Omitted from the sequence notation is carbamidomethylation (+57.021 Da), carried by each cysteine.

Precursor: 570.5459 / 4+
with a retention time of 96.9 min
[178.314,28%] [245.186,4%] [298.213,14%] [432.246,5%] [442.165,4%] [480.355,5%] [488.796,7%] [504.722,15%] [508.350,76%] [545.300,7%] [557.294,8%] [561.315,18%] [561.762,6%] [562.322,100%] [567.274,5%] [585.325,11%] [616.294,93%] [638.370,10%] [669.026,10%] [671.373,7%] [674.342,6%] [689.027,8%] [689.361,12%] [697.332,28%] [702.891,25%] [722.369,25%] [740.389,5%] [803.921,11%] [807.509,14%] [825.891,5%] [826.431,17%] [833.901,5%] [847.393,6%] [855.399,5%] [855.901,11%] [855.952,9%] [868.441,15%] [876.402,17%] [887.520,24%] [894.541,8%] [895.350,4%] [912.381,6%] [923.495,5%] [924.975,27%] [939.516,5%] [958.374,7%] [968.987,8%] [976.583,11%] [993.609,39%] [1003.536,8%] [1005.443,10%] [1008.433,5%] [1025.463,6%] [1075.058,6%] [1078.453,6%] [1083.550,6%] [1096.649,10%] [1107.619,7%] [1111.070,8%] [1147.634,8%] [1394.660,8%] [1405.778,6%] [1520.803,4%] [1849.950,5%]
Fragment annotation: 432.246 = c4; 545.300 = z4; 557.294 = b10-NH3²⁺; 561.315 = y4; 567.274 = z9²⁺; 638.370 = c11²⁺; 669.026 = c17³⁺; 674.342 = z5; 689.027 = y17³⁺; 689.361 = y17³⁺ iso1; 697.332 = z11²⁺; 702.891 = c12²⁺; 722.369 = c18³⁺; 803.921 = c14²⁺; 868.441 = c15²⁺; 876.402 = z7; 887.520 = c8; 924.975 = c16²⁺; 1005.443 = z8; 1147.634 = c10; 1394.660 = z11+H; 1849.950 = z15+H
Sequence: DVISLVDKYPKEDSEIRCL
Posterior probability: 99%
Other candidates: none in contention
Modifications: only the fixed ones
Formula: C99H163N25O34S
Monoisotopic mass: 2278.1515 Da
Precursor error: +1.3 ppm
Source protein: Ketohexokinase (KHK, P50053)
Location: 15-33
Taxon: Homo sapiens
Measured neutral mass: 2278.154 Da
Residues the ladder does not order: D1-V2, I3-S4, L5-K8, Y9-P10, D13-S14

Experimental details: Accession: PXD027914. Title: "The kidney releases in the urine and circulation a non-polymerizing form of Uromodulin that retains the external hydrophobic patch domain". The sample was prepared from Homo sapiens. Conditions of this sample: method: Orbitrap Fusion Lumos, chymotrypsin digest, EThcD. Digestion of the proteins employed chymotrypsin. Fragmentation: EThcD.